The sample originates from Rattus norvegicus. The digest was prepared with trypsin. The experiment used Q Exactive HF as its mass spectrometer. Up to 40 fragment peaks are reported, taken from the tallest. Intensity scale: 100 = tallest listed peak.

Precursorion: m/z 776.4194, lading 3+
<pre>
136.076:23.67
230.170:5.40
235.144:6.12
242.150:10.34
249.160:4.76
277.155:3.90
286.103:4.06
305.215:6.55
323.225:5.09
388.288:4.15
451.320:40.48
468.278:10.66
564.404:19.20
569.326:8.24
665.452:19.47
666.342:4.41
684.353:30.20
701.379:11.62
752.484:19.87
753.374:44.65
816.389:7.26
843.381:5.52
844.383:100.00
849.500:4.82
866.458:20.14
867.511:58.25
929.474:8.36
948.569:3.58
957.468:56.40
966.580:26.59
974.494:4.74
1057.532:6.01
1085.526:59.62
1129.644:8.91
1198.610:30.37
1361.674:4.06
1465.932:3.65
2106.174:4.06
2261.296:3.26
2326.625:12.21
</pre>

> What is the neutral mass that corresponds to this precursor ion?
First m/z − 1.00728, then × 3: 2326.236 Da.

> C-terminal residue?
It is lysine (K).

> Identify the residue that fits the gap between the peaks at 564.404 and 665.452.
The peaks are 101.048 apart, matching threonine (T) with residue mass 101.048.

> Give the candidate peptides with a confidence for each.
[TMTpro]-YTDC[Carbamidomethyl]LQLYVN[Deamidated]STLK[TMTpro]
Conf.: firm
Next best: n/a

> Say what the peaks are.
mz,ion
136.076,imm. Y
242.150,int. LQ
249.160,int. LY-CO
277.155,int. LY
305.215,intact tag
451.320,y1+
468.278,b1+
564.404,y2+
569.326,b2+
665.452,y3+
666.342,b3-H2O+
684.353,b3+
752.484,y4+
816.389,a4+
844.383,b4+
849.500,y5-H2O+
867.511,y5+
929.474,a5+
948.569,y6-H2O+
957.468,b5+
966.580,y6+
1057.532,a6+
1085.526,b6+
1129.644,y7+
1198.610,b7+
1361.674,b8+

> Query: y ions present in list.
y1, y2, y3, y4, y5, y6 and y7.